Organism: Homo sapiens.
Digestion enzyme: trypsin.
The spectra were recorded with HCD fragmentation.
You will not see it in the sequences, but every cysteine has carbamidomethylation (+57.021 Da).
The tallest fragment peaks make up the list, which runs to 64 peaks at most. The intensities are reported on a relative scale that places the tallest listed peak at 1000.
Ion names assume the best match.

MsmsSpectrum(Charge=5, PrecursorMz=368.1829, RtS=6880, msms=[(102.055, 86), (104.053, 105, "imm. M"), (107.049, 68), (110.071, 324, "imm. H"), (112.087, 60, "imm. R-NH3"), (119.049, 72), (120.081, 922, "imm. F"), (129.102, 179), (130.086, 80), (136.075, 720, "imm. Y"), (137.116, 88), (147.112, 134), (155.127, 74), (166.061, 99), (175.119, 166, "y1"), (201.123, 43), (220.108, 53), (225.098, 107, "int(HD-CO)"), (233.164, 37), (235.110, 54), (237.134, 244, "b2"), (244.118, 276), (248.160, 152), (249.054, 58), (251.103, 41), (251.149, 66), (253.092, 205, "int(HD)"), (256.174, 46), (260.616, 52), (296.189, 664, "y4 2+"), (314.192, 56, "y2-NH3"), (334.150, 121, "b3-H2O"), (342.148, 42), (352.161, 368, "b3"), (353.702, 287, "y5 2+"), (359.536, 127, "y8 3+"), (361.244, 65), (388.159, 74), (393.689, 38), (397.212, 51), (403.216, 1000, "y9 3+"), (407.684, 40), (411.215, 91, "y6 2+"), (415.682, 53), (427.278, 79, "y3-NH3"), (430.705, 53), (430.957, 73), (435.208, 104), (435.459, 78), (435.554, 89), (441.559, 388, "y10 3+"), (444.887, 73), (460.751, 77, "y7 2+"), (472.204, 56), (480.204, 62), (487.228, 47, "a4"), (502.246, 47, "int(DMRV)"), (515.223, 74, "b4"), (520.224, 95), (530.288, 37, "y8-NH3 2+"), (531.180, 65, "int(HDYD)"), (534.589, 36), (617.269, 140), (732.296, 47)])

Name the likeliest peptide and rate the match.
VHDYDMRVDDFLRR (prob. 0.99)